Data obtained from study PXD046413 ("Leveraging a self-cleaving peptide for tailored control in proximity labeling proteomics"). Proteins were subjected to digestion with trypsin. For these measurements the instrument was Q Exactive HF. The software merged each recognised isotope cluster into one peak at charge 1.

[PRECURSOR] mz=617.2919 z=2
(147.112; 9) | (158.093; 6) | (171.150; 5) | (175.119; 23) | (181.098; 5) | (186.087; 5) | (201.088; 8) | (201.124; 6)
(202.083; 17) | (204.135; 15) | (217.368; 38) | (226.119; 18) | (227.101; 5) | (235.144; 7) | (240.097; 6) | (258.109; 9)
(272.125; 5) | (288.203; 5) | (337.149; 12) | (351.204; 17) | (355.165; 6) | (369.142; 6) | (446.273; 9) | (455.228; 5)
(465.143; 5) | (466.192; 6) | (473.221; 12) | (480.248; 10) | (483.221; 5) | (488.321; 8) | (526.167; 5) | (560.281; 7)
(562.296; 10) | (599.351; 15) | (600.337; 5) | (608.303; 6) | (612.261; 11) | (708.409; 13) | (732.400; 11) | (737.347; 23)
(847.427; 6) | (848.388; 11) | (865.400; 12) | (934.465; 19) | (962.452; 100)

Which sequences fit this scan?
AAEPQEQEFGK 0.99

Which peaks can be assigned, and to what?
y8 962.45 | y6 737.35 | internal PQ 226.12 | y3 351.20 | y2 204.14 | y7 865.40 | y8-17(2+) 473.22 | y7-17 848.39 | internal PQEQE 612.26 | y4 480.25 | y1 147.11 | internal QE 258.11 | internal AE 201.09 | y5 608.30 | internal QE-18 240.10 | internal PQEQ 483.22 | b3 272.13 | internal EP 227.10

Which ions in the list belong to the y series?
y1, y2, y3, y4, y5, y6, y7 and y8.

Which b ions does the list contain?
b3.